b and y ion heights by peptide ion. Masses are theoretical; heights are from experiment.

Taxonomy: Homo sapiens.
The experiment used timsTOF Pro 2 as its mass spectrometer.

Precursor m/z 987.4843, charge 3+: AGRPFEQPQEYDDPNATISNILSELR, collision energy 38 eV
BEGIN PEAKS
'288.203','682' y2
'504.278','504' y4
'617.362','583' y5
'652.307','386' b11^2
'714.396','791' y13^2
'767.334','811' b13^2
'771.910','890' y14^2
'786.389','673' b7
'844.489','603' y7
'872.882','742' b15^2
'908.400','791' b16^2
'931.521','999' y8
'958.924','880' b17^2
'975.476','267' y17^2
'1011.501','485' b9
'1044.605','188' y9
'1058.982','673' b19^2
'1088.032','761' y19^2
'1140.543','307' b10
'1145.652','366' y10
'1229.088','346' b22^2
'1338.643','633' y23^2
'1533.661','406' b13
END PEAKS

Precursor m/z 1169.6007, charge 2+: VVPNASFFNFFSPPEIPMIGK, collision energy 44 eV
BEGIN PEAKS
'317.218','647' y3
'481.277','435' b5
'545.312','999' y5
'715.377','416' b7
'862.446','647' b8
'981.544','268' y9
'1068.576','278' y10
'1215.644','259' y11
'1357.658','111' b12
'1362.713','231' y12
END PEAKS

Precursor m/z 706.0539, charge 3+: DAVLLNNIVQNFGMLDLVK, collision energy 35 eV
BEGIN PEAKS
'286.140','555' b3
'399.224','666' b4
'474.292','542' y4
'718.417','579' y6
'740.394','740' b7
'775.438','617' y7
'853.478','111' b8
'922.507','592' y8
'1164.608','530' y10
'1263.677','999' y11
END PEAKS

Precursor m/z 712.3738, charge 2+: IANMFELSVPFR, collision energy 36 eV
BEGIN PEAKS
'299.171','546' b3
'419.240','999' y3
'430.212','630' b4
'518.309','565' y4
'577.280','341' b5
'605.341','579' y5
'706.323','182' b6
'718.425','467' y6
'819.407','210' b7
'847.467','392' y7
'994.536','257' y8
'1125.576','112' y9
'1239.619','252' y10
'1310.656','159' y11
END PEAKS

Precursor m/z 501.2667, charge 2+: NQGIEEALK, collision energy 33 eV
BEGIN PEAKS
'260.197','999' y2
'331.234','808' y3
'589.319','852' y5
'702.403','867' y6
'759.425','485' y7
'887.483','691' y8
END PEAKS

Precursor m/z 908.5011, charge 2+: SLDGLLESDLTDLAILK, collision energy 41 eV
BEGIN PEAKS
'260.197','999' y2
'373.172','883' b4
'486.256','790' b5
'557.402','639' y5
'599.340','848' b6
'728.383','697' b7
'773.477','685' y7
'1001.588','593' y9
'1088.620','674' y10
'1217.662','476' y11
'1500.852','616' y14
END PEAKS

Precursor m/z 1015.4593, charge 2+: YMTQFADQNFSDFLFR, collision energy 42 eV
BEGIN PEAKS
'295.111','691' b2
'322.187','980' y2
'396.159','598' b3
'435.271','523' y3
'524.217','654' b4
'582.340','756' y4
'671.286','999' b5
'697.367','205' y5
'742.323','420' b6
'784.399','373' y6
'857.350','224' b7
'931.467','430' y7
'985.408','896' b8
'1045.510','635' y8
'1099.451','252' b9
'1173.569','252' y9
'1246.520','906' b10
'1288.596','728' y10
'1359.633','336' y11
'1506.701','821' y12
'1595.647','177' b13
END PEAKS

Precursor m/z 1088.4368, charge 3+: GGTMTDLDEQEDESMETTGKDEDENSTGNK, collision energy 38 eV
BEGIN PEAKS
'448.186','470' b5
'563.213','623' b6
'676.297','787' b7
'791.324','259' b8
'812.850','999' y15^2
'993.412','470' y9
'1172.472','764' y21^2
'1236.993','764' y22^2
'1293.555','588' y12
'1351.049','247' y24^2
'1408.562','787' y25^2
'1459.086','517' y26^2
END PEAKS

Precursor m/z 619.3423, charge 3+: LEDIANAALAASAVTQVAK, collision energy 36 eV
BEGIN PEAKS
'243.134','610' b2
'471.245','620' b4
'542.282','252' b5
'546.325','862' y5
'645.393','505' y6
'656.325','862' b6
'716.430','515' y7
'727.362','421' b7
'798.399','999' b8
'803.462','473' y8
'874.499','389' y9
'911.483','547' b9
'945.536','904' y10
END PEAKS

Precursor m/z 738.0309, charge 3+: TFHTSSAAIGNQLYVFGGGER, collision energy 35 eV
BEGIN PEAKS
'361.183','466' y3
'366.669','272' b7^2
'386.182','528' b3
'402.188','209' b8^2
'418.204','356' y4
'458.730','419' b9^2
'475.226','612' y5
'487.230','774' b4
'487.241','298' b10^2
'544.262','450' b11^2
'574.262','220' b5
'608.291','382' b12^2
'622.294','936' y6
'664.833','497' b13^2
'705.362','424' y13^2
'721.363','330' y7
'732.331','330' b7
'795.899','398' b15^2
'803.368','497' b8
'884.426','999' y8
'916.452','497' b9
'973.474','371' b10
'997.510','146' y9
'1087.517','110' b11
'1125.569','340' y10
'1215.575','267' b12
'1239.612','214' y11
'1296.633','220' y12
'1328.659','47' b13
END PEAKS

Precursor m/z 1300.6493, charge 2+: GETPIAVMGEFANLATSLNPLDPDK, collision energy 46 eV
BEGIN PEAKS
'359.193','804' y3
'474.219','475' y4
'498.256','719' b5
'569.293','707' b6
'668.361','487' b7
'684.356','609' y6
'798.399','999' y7
'799.402','305' b8
'856.423','329' b9
'985.466','244' b10
'998.515','560' y9
'1099.563','353' y10
'1170.600','548' y11
'1203.571','560' b12
'1317.614','134' b13
'1430.698','280' b14
'1468.764','524' y14
'1602.783','597' b16
'1615.833','524' y15
END PEAKS

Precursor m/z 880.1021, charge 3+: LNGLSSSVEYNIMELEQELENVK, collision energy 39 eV
BEGIN PEAKS
'285.156','452' b3
'360.224','603' y3
'398.240','999' b4
'430.230','594' y7^2
'489.267','358' y4
'602.351','302' y5
'731.393','622' y6
'758.404','603' b8
'859.452','396' y7
'887.447','245' b9
'988.495','584' y8
'1101.579','405' y9
'1164.553','980' b11
'1230.621','377' y10
'1277.637','85' b12
'1361.662','207' y11
'1474.746','368' y12
'1537.720','547' b14
END PEAKS

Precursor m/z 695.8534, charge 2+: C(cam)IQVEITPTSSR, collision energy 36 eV
BEGIN PEAKS
'274.122','885' b2
'402.181','999' b3
'501.249','632' b4
'547.283','999' y5
'630.292','683' b5
'648.331','468' y6
'743.376','746' b6
'761.415','708' y7
'890.458','683' y8
'989.526','683' y9
'1117.585','240' y10
END PEAKS

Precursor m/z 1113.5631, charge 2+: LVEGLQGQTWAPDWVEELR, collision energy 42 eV
BEGIN PEAKS
'512.308','256' b5
'546.288','361' y4
'640.366','214' b6
'825.446','136' b8
'831.436','288' y6
'926.494','199' b9
'1043.516','241' y8
'1112.573','115' b10
'1114.553','999' y9
'1183.611','267' b11
'1300.632','235' y10
'1401.680','131' y11
END PEAKS